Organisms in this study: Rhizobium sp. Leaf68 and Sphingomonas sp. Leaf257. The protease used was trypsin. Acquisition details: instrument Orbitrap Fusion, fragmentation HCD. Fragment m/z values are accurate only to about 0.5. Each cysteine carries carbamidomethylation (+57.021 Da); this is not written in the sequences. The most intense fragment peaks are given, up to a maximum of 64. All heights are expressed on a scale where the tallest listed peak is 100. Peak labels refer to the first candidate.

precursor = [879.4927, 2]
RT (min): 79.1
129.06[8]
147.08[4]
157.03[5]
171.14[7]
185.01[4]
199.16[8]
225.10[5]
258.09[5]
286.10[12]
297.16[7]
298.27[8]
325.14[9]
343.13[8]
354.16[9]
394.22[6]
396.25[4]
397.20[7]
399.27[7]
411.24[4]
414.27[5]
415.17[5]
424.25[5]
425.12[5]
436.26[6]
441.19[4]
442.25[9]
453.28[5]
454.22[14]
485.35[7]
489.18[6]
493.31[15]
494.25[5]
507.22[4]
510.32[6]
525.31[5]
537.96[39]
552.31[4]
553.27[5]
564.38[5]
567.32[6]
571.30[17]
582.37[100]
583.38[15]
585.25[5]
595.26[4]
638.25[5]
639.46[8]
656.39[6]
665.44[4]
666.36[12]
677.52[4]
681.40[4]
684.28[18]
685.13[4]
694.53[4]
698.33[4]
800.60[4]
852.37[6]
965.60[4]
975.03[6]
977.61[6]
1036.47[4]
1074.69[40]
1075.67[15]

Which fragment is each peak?
y1 +K (147.08) | y4 +PLQ (485.35) | y5 +P (582.37) | y6 +V (681.40) | y9 +PQA (977.61) | y10 +P (1074.69) | y10 2+ (537.96) | b3 +GDL (286.10) | b4 +G (343.13) | b5 +V (442.25) | b6 +E (571.30) | b7 +L (684.28) | y1-H2O (129.06) | y5-H2O (564.38) | b4-H2O (325.14) | b5-H2O (424.25) | b6-H2O (553.27) | b7-H2O (666.36) | a5 (414.27) | a7 (656.39) | y5 M+1 (583.38) | b7 M+1 (685.13) | y10 M+1 (1075.67)

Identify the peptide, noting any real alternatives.
GDLGVELPPQAVPPLQK (confidence 0.99)

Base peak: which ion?
m/z 582.37 = y5; the last 5 residues (PPLQK), charge 1+.